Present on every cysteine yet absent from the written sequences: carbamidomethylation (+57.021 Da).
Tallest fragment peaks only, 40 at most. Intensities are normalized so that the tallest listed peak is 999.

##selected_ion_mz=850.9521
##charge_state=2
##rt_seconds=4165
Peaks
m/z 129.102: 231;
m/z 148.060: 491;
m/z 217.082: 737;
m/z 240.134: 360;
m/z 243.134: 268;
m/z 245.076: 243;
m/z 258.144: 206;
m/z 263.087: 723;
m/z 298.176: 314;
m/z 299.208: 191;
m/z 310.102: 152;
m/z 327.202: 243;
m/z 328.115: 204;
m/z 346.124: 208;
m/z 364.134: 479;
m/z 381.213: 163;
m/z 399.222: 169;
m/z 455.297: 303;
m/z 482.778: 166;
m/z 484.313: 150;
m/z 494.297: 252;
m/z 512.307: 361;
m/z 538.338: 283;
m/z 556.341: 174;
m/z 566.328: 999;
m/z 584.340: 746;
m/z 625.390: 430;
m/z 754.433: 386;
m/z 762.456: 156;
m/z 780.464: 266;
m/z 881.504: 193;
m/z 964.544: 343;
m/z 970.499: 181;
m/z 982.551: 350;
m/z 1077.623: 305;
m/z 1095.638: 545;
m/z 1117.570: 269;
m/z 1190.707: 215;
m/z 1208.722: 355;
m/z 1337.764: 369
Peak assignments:
148.060  y1 +E
263.087  y2 +D
364.134  y3 +T
1117.570  y10
258.144  b2 +EK
584.340  b6
780.464  b8 +PV
881.504  b9 +T
982.551  b10 +T
1095.638  b11 +L
1208.722  b12 +L
1337.764  b13 +E
245.076  y2-H2O
346.124  y3-H2O
240.134  b2-H2O
566.328  b6-H2O
762.456  b8-H2O
964.544  b10-H2O
482.778  b10-H2O++
1077.623  b11-H2O
1190.707  b12-H2O
556.341  a6
217.082  TD internal
243.134  LE internal
298.176  PVT internal
299.208  KLG internal
327.202  LGGV internal
399.222  PVTT internal
512.307  PVTTL internal
625.390  PVTTLL internal
ID: EKLGGVPVTTLLETDE (prob. 99%)
Elemental formula: C74H125N17O28 | Calculated monoisotopic mass: 1699.8880 Da | Cleavages seen: 10 of 15 | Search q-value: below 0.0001 | Protein: adenine phosphoribosyltransferase (SMACR_04987, A0A8S8ZF45) | Position in protein: 211-226 | Taxon: Sordaria macrospora | Residues whose order the peaks leave open: E1-K2, L3-V6, P7-V8

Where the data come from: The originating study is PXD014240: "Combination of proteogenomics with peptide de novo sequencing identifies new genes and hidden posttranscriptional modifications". The biological source of the sample is Sordaria macrospora. Sample conditions: strain: R19027 (wild type); genotype: wild type; genome: PRJNA391581; material: mycelium; time: 7 days; medium: BMM liquid medium; method: trypsin digestion, pH 8. Cleaved with trypsin.